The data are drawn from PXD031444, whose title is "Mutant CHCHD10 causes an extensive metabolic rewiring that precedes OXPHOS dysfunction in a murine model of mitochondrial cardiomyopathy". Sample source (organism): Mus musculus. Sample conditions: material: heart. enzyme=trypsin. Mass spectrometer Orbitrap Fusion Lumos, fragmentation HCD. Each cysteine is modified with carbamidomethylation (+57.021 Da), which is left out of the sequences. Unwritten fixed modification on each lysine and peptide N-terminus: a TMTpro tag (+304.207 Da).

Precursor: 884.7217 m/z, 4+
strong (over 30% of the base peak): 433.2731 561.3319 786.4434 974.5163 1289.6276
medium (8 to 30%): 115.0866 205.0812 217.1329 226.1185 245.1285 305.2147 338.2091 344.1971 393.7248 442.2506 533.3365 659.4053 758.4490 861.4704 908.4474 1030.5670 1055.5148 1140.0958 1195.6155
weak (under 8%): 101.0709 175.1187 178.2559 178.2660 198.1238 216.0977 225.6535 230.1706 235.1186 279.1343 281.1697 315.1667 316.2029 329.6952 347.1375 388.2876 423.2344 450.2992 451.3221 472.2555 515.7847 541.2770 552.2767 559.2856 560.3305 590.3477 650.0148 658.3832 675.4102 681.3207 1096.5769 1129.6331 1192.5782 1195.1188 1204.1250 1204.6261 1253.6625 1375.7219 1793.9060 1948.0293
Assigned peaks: 101.07 [immonium Q], 175.12 [y1], 198.12 [internal-QP-CO], 216.10 [internal-QS], 217.13 [internal-PF-CO], 226.12 [internal-QP], 235.12 [internal-PH], 245.13 [internal-PF], 305.21 [intact tag], 315.17 [internal-VQS], 344.20 [internal-PFV], 347.14 [internal-QSM], 423.23 [y3], 433.27 [b1], 472.26 [internal-QPFV], 533.34 [a2], 552.28 [y4], 559.29 [internal-PFVQS], 561.33 [b2], 650.01 [y14+++], 658.38 [b3], 659.41 [internal-PQ(+0.98)K], 681.32 [y5], 758.45 [a4], 786.44 [b4], 861.47 [y12++], 908.45 [y8], 974.52 [y14++], 1030.57 [b6], 1055.51 [y9], 1096.58 [y16++], 1129.63 [b7], 1140.10 [y17++], 1192.58 [y10], 1195.12 [y18-H2O++], 1195.62 [y18-NH3++], 1204.13 [y18++], 1204.63 [y18++ isotope], 1253.66 [y19++], 1289.63 [y11], 1375.72 [y21++], 1948.03 [y14]
Ranked matches:
1. QQPQPFVQSMLPQ(+0.98)KPHFGAVEETFR 98%
Modified residues: deamidation on Q13 | Calculated mass: 3534.8579 Da | Precursor mass error: -0.1 ppm | Bonds covered: 18 of 24 | Protein: Hydroxysteroid dehydrogenase-like protein 2 (Hsdl2, Q2TPA8) | Organism: Mus musculus | Precursor neutral mass: 3534.858 Da | Order not shown by the fragments: P5-F6, M10-L11, P12-Q13, G18-V20, T23-F24